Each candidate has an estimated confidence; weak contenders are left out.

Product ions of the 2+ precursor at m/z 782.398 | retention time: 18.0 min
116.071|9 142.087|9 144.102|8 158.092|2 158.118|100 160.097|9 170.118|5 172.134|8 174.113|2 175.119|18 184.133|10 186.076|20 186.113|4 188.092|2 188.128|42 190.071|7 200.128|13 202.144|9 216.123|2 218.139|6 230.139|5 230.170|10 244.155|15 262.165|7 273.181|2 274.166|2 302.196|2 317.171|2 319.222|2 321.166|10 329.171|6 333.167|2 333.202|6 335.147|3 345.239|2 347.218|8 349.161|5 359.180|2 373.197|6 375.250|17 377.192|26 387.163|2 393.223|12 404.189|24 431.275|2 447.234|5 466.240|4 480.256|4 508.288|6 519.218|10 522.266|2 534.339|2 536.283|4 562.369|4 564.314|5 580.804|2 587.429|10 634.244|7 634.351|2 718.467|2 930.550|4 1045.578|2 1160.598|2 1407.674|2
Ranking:
1) [TMT6plex]-K[TMT6plex]MPDDDGGDR: 99%
Modified residues: a TMT 6/10/11-plex tag on the N-terminus and a TMT 6/10/11-plex tag on K1 | Formula: C58[13C]8H108N16[15N]2O23S | Backbone bonds with an ion: 6 of 9 | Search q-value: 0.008 | Measured neutral mass: 1562.781 Da | Cleavage: one end was not made by the enzyme | Order taken from the database: P3-D4, G7-D9
Explained peaks:
* 175.119 = y1+
* 404.189 = y4+
* 519.218 = y5+
* 634.244 = y6+
* 587.429 = b1+
* 718.467 = b2+
* 930.550 = b4+
* 1045.578 = b5+
* 1160.598 = b6+
* 580.804 = b6++
* 158.092 = y1-NH3+
* 387.163 = y4-NH3+
* 230.170 = tag ion

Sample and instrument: Sample species: Mus musculus. Conditions of this sample: strain: C57BL/6 background; material: tibialis anterior muscle; health: mixed: healthy and Duchenne muscular dystrophy models; multiplexed genotypes: wild type, mdx, mdx52 (3 mice each); fraction: IEF fraction 26. Digestion protease: trypsin. Note that the data were acquired on Q Exactive with HCD fragmentation.